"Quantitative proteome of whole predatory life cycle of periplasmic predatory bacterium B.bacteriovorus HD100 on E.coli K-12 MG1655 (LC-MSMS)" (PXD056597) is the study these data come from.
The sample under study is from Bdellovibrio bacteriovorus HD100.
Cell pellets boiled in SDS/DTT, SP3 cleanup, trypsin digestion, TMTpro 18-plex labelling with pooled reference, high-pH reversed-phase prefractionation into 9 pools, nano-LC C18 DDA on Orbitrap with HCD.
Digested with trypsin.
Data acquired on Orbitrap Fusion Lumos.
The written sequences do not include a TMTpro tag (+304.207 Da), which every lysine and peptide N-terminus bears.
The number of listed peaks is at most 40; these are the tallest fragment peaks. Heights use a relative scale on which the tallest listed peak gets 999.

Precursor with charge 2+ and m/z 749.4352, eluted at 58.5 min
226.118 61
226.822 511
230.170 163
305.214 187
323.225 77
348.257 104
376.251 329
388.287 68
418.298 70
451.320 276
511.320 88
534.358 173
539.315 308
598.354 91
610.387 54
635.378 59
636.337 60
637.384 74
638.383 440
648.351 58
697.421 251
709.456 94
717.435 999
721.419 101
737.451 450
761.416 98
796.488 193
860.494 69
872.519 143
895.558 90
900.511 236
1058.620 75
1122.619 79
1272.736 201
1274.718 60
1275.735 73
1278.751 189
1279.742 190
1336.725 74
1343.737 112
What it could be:
1. AYVVYM[Oxidation]K (0.99)
PTMs: oxidation on M6 | Elemental formula: C58[13C]14H114N10[15N]4O17S | Monoisotopic mass: 1496.8558 Da | Error: +0.0 ppm | Matched intensity: 69% | Cleavages seen: 6 of 6 | From protein: Pmm protein (pmm, Q6MRQ8) | Protein positions: 31-37 | Taxon: Bdellovibrio bacteriovorus | Observed mass: 1496.856 Da | Order not fixed by the main ion series: none
Explained peaks:
intact tag	305.214
a1+	348.257
b1+	376.251
y1+	451.320
a2+	511.320
y2-CH4SO+	534.358
b2+	539.315
y2+	598.354
a3+	610.387
b3+	638.383
y3-CH4SO+	697.421
a4+	709.456
prec-CH4SO++	717.435
b4+	737.451
y3+	761.416
y4-CH4SO+	796.488
y4+	860.494
a5+	872.519
y5-CH4SO+	895.558
b5+	900.511
y6-CH4SO+	1058.620
y6+	1122.619